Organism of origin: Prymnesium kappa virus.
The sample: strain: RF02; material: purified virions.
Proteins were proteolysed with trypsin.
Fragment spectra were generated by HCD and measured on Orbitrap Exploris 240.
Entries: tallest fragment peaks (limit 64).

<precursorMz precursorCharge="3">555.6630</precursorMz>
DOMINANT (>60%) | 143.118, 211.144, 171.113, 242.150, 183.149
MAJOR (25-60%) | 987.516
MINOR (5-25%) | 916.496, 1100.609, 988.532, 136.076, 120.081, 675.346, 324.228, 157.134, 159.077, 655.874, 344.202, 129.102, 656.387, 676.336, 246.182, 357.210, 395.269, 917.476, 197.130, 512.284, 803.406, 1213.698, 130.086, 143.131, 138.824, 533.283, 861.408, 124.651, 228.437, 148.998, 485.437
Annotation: 246.182 [y2 +VK], 512.284 [y4 +HE], 675.346 [y5 +Y], 803.406 [y6 +Q], 916.496 [y7 +L], 1100.609 [y9 +IA], 1213.698 [y10 +L], 655.874 [y11 2+ +P], 171.113 [b2 +GL], 242.150 [b3 +A], 129.102 [y1-H2O], 130.086 [y1-NH3], 357.210 [y3-H2O], 143.118 [a2], 183.149 [int(LP-CO)], 211.144 [int(LP)], 324.228 [int(LPL)], 136.076 [Y immonium]
Candidate: GLALPLIALQYHEVK, probability 99%
Mods: none
Formula: C79H129N19O20
Theoretical neutral mass: 1663.9661 Da
Error: +0.6 ppm
Matched intensity: 71%
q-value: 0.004
Observed mass: 1663.967 Da
Termini: one end was not made by the enzyme